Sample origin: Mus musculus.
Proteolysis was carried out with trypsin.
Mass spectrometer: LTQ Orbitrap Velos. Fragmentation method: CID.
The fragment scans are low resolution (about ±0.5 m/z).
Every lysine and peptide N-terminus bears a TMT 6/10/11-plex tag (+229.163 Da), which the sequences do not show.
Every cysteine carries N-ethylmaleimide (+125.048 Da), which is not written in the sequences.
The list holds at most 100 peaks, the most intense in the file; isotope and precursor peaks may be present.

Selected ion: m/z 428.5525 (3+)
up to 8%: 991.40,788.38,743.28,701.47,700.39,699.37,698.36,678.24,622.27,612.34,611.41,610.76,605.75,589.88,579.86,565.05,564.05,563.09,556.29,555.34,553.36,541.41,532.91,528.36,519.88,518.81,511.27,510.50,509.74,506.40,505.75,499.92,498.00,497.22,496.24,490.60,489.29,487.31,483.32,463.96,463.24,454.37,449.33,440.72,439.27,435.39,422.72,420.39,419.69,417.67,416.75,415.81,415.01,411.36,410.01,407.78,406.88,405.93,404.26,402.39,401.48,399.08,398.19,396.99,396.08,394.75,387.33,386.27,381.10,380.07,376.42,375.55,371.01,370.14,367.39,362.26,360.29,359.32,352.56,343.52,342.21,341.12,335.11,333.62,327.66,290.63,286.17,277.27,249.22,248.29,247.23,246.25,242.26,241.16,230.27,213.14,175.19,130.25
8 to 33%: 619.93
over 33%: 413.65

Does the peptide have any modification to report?
No modification to report.

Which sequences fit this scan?
* CGESGHLAR - very high

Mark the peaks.
246.25: y2
359.32: y3
496.24: y4
413.65: y8^2
463.24: b6^2
422.72: precursor-H2O^3
360.29: y3 iso1
497.22: y4 iso1

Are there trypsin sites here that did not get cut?
No missed cleavages.

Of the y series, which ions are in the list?
y2, y3, y4 and y8.

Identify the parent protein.
CCHC-type zinc finger nucleic acid binding protein (Cnbp, P53996), residues 162 to 170; it is shared, with other genes numbering 1.